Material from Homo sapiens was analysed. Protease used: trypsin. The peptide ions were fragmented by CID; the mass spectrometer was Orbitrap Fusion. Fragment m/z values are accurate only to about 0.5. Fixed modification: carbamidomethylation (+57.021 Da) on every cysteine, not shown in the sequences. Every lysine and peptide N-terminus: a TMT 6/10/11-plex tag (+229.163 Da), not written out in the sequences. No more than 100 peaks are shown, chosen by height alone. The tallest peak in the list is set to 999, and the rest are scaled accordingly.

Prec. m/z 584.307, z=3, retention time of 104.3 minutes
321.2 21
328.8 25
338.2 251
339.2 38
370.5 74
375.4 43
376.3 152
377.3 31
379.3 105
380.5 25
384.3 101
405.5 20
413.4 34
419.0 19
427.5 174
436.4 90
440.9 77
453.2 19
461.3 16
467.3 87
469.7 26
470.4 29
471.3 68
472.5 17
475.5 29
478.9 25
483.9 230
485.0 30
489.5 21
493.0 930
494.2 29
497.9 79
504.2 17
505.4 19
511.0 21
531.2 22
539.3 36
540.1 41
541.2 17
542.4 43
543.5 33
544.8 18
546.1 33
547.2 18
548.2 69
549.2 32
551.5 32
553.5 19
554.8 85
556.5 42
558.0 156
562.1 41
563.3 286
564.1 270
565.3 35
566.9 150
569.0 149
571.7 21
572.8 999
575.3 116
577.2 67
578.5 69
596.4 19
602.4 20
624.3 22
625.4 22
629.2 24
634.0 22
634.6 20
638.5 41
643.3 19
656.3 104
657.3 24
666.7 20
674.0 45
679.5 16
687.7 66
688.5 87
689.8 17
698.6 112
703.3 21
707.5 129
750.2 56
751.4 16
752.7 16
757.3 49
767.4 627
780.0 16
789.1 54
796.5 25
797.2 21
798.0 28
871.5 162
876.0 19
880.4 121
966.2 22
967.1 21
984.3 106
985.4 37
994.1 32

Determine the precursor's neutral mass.
Neutral mass = 3 × (m/z − 1.00728) = 1749.899 Da.

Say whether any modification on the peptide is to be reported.
No, nothing to report.

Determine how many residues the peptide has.
A total of 12 residues.

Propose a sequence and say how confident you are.
LQANTNLWNEYR (prob. 0.99)

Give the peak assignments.
493.0: b7^2; 767.4: y5; 563.3: y4-H2O; 338.2: y2; 483.9: b7-H2O^2; 427.5: b6-H2O^2; 871.5: b6; 707.5: b10^2; 880.4: y6; 698.6: b10-H2O^2; 656.3: b4; 384.3: y5^2; 436.4: b6^2; 467.3: y3; 471.3: b2; 542.4: b3; 657.3: b4 13C; 472.5: b2 13C

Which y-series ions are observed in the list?
y2, y3, y5 and y6.